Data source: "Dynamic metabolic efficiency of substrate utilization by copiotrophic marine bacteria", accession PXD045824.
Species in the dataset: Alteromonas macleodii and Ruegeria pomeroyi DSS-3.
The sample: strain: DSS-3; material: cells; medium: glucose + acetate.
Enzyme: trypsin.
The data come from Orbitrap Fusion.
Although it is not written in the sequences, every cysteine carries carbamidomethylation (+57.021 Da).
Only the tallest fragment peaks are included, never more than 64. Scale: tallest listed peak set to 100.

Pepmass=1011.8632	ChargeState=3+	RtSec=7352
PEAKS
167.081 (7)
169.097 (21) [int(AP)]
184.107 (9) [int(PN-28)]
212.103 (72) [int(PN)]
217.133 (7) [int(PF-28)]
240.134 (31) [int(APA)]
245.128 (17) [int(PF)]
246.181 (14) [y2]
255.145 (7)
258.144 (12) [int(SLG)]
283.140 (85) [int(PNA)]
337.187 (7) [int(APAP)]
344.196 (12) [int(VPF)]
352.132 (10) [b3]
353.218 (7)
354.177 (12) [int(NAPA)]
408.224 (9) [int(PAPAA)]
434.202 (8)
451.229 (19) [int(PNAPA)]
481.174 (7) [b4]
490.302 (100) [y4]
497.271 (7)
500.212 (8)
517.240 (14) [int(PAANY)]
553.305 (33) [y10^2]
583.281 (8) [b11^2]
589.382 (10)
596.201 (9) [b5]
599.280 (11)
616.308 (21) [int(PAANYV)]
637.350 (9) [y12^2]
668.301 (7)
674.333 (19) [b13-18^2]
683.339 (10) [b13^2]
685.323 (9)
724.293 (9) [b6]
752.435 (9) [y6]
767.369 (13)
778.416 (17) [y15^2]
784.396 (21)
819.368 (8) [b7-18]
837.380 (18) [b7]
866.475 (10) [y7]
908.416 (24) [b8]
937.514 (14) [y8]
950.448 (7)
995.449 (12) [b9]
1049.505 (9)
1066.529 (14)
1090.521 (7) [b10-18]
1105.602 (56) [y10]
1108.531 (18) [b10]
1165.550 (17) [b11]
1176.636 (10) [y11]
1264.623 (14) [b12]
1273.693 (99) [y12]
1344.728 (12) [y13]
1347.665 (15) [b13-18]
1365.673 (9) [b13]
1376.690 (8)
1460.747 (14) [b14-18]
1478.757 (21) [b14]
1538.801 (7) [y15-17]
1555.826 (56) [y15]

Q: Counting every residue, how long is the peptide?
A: 29 amino acid residues.

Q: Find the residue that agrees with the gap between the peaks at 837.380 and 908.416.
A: Gap: 71.036 | Match: alanine (A) | Residue mass: 71.037

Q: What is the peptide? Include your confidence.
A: MGYEDKLASLGVTLPNAPAPAANYVPFVK
ID confidence: secure, 99%
Could also be: n/a

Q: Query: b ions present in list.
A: b3, b4, b5, b6, b7, b8, b9, b10, b11, b12, b13 and b14.

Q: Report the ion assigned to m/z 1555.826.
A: The annotation at m/z 1555.826 is y15, which stands for the last 15 residues (PNAPAPAANYVPFVK), charge 1+.

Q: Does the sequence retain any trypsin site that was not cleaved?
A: 1; cleavage was missed after K6.

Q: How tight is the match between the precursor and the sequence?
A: The mass error is -0.1 ppm, as the calculated m/z is 1011.8633.